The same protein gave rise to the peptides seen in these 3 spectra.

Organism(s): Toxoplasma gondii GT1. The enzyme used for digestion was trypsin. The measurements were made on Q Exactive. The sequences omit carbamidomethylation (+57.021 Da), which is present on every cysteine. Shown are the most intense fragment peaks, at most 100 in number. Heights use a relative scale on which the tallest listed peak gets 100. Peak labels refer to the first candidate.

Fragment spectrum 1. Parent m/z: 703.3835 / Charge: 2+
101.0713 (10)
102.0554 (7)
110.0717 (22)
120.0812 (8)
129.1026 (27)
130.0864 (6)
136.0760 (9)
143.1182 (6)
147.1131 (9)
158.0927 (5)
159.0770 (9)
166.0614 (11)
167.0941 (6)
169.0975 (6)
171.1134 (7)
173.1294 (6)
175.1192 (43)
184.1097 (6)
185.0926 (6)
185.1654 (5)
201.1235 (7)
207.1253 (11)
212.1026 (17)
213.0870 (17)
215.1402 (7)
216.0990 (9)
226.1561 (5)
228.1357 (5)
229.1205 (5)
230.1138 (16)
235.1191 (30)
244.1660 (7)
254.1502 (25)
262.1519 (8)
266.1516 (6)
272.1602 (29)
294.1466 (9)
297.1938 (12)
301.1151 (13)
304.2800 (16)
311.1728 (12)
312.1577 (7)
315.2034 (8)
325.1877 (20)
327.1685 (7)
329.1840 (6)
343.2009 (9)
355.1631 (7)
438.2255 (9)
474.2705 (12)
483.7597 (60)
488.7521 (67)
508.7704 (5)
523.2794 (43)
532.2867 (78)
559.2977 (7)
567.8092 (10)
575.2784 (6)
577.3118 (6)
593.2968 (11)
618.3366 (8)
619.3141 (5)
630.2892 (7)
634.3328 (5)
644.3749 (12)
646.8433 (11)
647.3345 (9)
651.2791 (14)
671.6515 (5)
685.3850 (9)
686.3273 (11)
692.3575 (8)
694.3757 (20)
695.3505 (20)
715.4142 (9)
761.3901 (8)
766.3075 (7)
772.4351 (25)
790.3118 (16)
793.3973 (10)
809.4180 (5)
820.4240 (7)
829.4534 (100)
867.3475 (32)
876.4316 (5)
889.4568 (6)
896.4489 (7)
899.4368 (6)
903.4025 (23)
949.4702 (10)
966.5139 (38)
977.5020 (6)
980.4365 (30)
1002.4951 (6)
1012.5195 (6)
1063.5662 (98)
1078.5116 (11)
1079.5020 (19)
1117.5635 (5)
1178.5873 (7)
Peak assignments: 102.06 (immonium E); 110.07 (immonium H); 143.12 (a2); 158.09 (y1-NH3); 159.08 (int(GT)); 169.10 (int(AP)); 171.11 (b2); 175.12 (y1); 207.13 (int(PH-CO)); 212.10 (int(GTA-H2O)); 228.14 (int(GIG)); 230.11 (int(GTA)); 235.12 (int(PH)); 244.17 (a3); 254.15 (b3-H2O); 272.16 (b3); 315.20 (a4); 325.19 (b4-H2O); 327.17 (int(GTAP)); 343.20 (b4); 474.27 (y4); 483.76 (y10²⁺); 523.28 (y11-H2O²⁺); 532.29 (y11²⁺); 559.30 (b6-H2O); 567.81 (y12²⁺); 577.31 (b6); 618.34 (y13²⁺); 634.33 (b7); 644.37 (y6); 646.84 (y14²⁺); 694.38 (precursor-H2O²⁺); 715.41 (y7); 772.44 (y8); 829.45 (y9); 966.51 (y10); 1063.57 (y11); 1117.56 (y12-NH3)
Sequences that fit:
1. LGTAPHGGAGIGLER 99%

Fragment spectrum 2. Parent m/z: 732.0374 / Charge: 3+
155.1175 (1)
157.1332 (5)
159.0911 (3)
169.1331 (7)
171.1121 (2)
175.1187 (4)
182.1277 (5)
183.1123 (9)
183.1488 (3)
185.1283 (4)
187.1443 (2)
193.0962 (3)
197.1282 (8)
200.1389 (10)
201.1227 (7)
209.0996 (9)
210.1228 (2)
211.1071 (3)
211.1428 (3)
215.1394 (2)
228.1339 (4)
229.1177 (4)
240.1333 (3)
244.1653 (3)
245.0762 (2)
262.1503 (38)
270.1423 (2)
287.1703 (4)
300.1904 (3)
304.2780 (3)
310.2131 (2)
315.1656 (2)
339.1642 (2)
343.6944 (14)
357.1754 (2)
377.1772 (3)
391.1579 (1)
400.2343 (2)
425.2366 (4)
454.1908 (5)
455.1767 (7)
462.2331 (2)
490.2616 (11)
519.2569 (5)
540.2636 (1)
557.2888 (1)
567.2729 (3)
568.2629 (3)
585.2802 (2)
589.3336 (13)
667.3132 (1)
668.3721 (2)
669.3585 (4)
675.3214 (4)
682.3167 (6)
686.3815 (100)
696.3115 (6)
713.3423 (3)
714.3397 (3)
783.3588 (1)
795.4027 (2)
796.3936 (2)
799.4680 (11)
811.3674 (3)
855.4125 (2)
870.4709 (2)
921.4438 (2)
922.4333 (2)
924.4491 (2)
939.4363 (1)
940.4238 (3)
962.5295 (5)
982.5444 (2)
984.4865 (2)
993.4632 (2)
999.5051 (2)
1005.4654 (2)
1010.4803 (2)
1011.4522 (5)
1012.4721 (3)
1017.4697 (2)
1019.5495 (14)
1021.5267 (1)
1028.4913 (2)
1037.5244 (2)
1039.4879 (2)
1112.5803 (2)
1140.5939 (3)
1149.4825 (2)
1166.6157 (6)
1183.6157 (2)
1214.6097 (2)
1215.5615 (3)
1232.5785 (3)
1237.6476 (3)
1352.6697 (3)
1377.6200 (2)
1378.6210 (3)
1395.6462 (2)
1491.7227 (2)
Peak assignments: 169.13 (int(PV-CO)); 175.12 (y1); 183.15 (int(LP-CO)); 197.13 (int(PV)); 200.14 (a2); 201.12 (int(VE-CO)); 210.12 (b2-H2O); 211.11 (b2-NH3); 211.14 (int(LP)); 228.13 (b2); 229.12 (int(VE)); 245.08 (int(ED)); 262.15 (y2); 310.21 (int(LPV)); 315.17 (int(KDA)); 339.16 (b3-H2O); 343.69 (y6²⁺); 357.18 (b3); 377.18 (y3); 391.16 (int(DAFG)); 400.23 (y7²⁺); 425.24 (int(PVID)); 454.19 (b4-H2O); 455.18 (b4-NH3); 462.23 (int(KDAF)); 490.26 (y4); 557.29 (a5); 567.27 (b5-H2O); 568.26 (b5-NH3); 585.28 (b5); 589.33 (y5); 668.37 (y6-H2O); 669.36 (y6-NH3); 686.38 (y6); 696.31 (b6-H2O); 799.47 (y7); 939.44 (b8-H2O); 940.42 (b8-NH3); 962.53 (y8); 1011.45 (b9-NH3); 1019.55 (y9); 1028.49 (b9); 1166.62 (y10); 1215.56 (b11-NH3); 1232.58 (b11); 1237.65 (y11); 1352.67 (y12); 1377.62 (b12-H2O); 1378.62 (b12-NH3); 1395.65 (b12)
Sequences that fit:
1. QVEDLEKDAFGYLPVIDSR 99%

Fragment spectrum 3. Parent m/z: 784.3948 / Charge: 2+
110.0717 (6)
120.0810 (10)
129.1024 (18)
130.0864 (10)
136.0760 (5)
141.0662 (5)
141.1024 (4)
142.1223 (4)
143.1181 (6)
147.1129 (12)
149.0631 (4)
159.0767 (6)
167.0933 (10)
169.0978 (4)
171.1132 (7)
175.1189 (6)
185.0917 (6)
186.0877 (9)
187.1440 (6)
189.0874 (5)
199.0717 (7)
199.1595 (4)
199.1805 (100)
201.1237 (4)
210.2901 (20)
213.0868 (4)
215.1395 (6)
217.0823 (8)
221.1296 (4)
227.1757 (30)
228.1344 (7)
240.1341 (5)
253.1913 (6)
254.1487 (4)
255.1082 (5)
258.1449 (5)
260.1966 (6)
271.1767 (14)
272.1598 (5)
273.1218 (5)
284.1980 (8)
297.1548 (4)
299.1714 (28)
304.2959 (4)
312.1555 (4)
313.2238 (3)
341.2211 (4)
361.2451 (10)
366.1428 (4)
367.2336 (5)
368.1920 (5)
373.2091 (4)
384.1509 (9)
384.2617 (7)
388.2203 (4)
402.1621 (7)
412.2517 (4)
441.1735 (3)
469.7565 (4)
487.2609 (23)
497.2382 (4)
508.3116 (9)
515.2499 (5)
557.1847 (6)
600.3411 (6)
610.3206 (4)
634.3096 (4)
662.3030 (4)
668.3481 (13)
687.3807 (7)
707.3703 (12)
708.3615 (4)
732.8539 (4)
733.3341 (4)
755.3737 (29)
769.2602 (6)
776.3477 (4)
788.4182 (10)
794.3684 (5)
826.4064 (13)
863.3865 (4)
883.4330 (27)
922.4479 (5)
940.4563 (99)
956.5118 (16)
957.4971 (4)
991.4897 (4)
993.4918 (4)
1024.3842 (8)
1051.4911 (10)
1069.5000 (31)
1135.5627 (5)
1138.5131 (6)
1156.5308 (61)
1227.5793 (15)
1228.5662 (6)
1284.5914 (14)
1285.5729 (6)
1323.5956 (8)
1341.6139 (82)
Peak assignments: 120.08 (immonium F); 129.10 (y1-H2O); 130.09 (y1-NH3); 143.12 (int(IG-CO)); 147.11 (y1); 171.11 (int(IG)); 186.09 (int(GGA)); 187.14 (int(TL-CO)); 189.09 (int(SE-CO)); 199.07 (int(SE-H2O)); 199.18 (a2); 215.14 (int(TL)); 217.08 (int(SE)); 227.18 (b2); 228.13 (int(IGG)); 260.20 (y2); 273.12 (int(GGAS)); 284.20 (b3); 299.17 (int(IGGA)); 313.22 (a4); 341.22 (b4); 361.25 (y3); 384.26 (a5); 412.25 (b5); 508.31 (y4); 610.32 (b7-H2O); 662.30 (y14-H2O²⁺); 668.35 (y5); 755.37 (y6); 826.41 (y7); 883.43 (y8); 922.45 (y9-H2O); 940.46 (y9); 1051.49 (y10-H2O); 1069.50 (y10); 1138.51 (y11-H2O); 1156.53 (y11); 1227.58 (y12); 1284.59 (y13); 1323.60 (y14-H2O); 1341.61 (y14)
Sequences that fit:
1. LIGGASEGGASCFTLK 99%
Likely interfering peptide: SALTPSAPDPDGDGDPATSLPSQR, 3+, precursor 784.71. Ions: 159.08 (b2); 175.12 (y1); 272.16 (b3); 373.21 (b4); 487.26 (y4); 687.38 (y6); 956.51 (y9)

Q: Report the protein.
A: aspartate--tRNA ligase (TGGT1_202530, S7WAH7).

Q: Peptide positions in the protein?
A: QVEDLEKDAFGYLPVIDSR (291-309), LIGGASEGGASCFTLK (491-506), LGTAPHGGAGIGLER (733-747).

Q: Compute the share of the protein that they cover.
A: Coverage: 50 of 773 residues, 6%.